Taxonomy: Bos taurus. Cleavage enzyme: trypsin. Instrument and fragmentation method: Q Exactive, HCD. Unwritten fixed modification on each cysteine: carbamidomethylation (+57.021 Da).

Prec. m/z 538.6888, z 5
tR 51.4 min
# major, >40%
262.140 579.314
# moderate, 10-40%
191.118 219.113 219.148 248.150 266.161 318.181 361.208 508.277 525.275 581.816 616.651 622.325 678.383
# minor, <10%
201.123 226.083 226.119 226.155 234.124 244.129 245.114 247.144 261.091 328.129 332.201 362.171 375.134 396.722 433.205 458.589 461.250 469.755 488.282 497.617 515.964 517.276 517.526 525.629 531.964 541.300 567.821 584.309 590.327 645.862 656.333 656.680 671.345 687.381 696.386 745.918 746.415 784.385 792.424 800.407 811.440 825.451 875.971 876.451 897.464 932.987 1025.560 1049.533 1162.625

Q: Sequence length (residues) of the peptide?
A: Length: 23 residues.

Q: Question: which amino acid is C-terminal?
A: It is lysine (K).

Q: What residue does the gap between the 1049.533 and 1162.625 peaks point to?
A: Gap of 113.092 observed, consistent with residue mass 113.084 for leucine or isoleucine (L/I).

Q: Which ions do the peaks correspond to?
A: 262.140 y2 +DK | 361.208 y3 +V | 508.277 y4 +F | 579.314 y5 +A | 678.383 y6 +V | 825.451 y7 +F | 266.161 b2 +HK | 332.201 b6(2+) | 396.722 b7(2+) +E | 461.250 b8(2+) +E | 1049.533 b9 +Q | 525.275 b9(2+) | 1162.625 b10 +L | 581.816 b10(2+) | 645.862 b11(2+) +K | 696.386 b12(2+) +T | 745.918 b13(2+) +V | 497.617 b13(3+) | 811.440 b14(2+) +M | 541.300 b14(3+) | 875.971 b15(2+) +E | 584.309 b15(3+) | 932.987 b16(2+) +N | 622.325 b16(3+) | 671.345 b17(3+) +F | 244.129 y2-H2O | 245.114 y2-NH3 | 876.451 y15-NH3(2+) | 248.150 b2-H2O | 687.381 b12-H2O(2+) | 191.118 int. AF-CO | 201.123 int. TV | 219.113 int. AF | 219.148 int. FV-CO | 226.155 int. KP | 247.144 int. FV | 261.091 int. ME | 318.181 int. FVA | 362.171 int. FVD | 375.134 int. MEN | 746.415 b13(2+) iso1

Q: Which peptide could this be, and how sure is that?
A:
1. HKPKATEEQLKTVMENFVAFVDK (99%)

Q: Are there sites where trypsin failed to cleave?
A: The count is 2, after K4 and K11.